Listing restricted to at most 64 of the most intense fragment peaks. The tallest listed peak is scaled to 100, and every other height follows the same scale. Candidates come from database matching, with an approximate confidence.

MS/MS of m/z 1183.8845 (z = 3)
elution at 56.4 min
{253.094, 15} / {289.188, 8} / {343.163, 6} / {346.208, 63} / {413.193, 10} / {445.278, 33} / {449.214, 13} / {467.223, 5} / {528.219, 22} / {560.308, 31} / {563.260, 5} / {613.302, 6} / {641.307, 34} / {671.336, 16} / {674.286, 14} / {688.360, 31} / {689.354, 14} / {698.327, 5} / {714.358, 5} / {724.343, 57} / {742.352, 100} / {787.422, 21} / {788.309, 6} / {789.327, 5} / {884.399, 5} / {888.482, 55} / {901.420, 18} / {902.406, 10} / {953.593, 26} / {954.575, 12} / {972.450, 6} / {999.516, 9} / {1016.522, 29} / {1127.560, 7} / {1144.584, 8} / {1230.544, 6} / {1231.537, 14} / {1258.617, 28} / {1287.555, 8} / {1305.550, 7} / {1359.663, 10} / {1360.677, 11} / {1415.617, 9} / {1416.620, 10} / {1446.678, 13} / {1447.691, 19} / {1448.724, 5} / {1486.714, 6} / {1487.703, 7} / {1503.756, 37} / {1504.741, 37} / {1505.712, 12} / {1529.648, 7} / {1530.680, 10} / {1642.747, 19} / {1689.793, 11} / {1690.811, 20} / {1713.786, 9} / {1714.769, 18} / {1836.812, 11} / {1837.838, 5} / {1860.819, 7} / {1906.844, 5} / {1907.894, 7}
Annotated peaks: 289.188 (y(3)), 346.208 (y(4)), 445.278 (y(5)), 560.308 (y(6)), 688.360 (y(7)), 787.422 (y(8)), 888.482 (y(9)), 1016.522 (y(10)), 1144.584 (y(11)), 1258.617 (y(12)), 1359.663 (y(13)), 1503.756 (y(15)), 1689.793 (y(16)), 1836.812 (y(17)), 1907.894 (y(18)), 413.193 (b(3)), 528.219 (b(4)), 641.307 (b(5)), 742.352 (b(6)), 1230.544 (b(12)), 1287.555 (b(13)), 1415.617 (b(14)), 1529.648 (b(15)), 1642.747 (b(16)), 1713.786 (b(17)), 1860.819 (b(18)), 671.336 (y(7)-17), 999.516 (y(10)-17), 1127.560 (y(11)-17), 1486.714 (y(15)-17), 1446.678 (y(29)-17(2+)), 724.343 (b(6)-18), 613.302 (a(5)), 467.223 (int HDLT), 1360.677 (y(13) M+1), 1416.620 (b(14) M+1), 1690.811 (y(16) M+1)
Call: FQHDLTPGGGGYGQNIAM(ox)WGSTNQQTVQDVGAAK 99%
Molecular formula: C152H229N45O52S | Calculated mass: 3548.6379 Da | Backbone bonds with an ion: 23 of 33 | Protein match: SCP domain-containing protein (SMACR_05998, A0A8S8ZAJ6) | Protein positions: 222-255 | Precursor neutral mass: 3548.632 Da | Order taken from the database: F1-H3, P7-Y12, G20-S21, A32-K34

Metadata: The sample material stems from Sordaria macrospora. Sample conditions: strain: R19027 (wild type); genotype: wild type; genome: PRJNA391581; material: mycelium; time: 7 days; medium: BMM liquid medium; method: trypsin digestion, pH 8. Proteins were subjected to digestion with trypsin.